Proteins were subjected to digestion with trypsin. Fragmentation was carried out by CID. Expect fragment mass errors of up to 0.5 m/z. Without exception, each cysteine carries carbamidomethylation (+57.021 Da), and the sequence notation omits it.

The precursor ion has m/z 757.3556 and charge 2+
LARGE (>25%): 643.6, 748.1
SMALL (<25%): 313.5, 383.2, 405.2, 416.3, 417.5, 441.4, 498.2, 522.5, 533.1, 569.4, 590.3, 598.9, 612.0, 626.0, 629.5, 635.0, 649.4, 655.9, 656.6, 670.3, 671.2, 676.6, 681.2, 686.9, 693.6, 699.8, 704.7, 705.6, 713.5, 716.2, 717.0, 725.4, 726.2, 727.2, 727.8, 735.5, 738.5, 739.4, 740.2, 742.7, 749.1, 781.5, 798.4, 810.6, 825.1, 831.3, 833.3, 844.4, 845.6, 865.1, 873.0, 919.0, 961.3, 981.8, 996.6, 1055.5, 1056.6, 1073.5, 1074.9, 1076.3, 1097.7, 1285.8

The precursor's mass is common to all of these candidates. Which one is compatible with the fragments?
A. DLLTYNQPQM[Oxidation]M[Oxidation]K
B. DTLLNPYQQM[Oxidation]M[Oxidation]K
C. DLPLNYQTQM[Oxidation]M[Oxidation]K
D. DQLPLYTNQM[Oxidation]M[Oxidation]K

C, sequence DLPLNYQTQM[Oxidation]M[Oxidation]K.

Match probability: 99%
Peak identities:
441.4  y3
643.6  y10++
670.3  y5
671.2  y5 isotope
699.8  y11++
716.2  b6
748.1  p-H2O++
798.4  y6
844.4  b7
845.6  b7 isotope
961.3  y7
1073.5  b9
1285.8  y10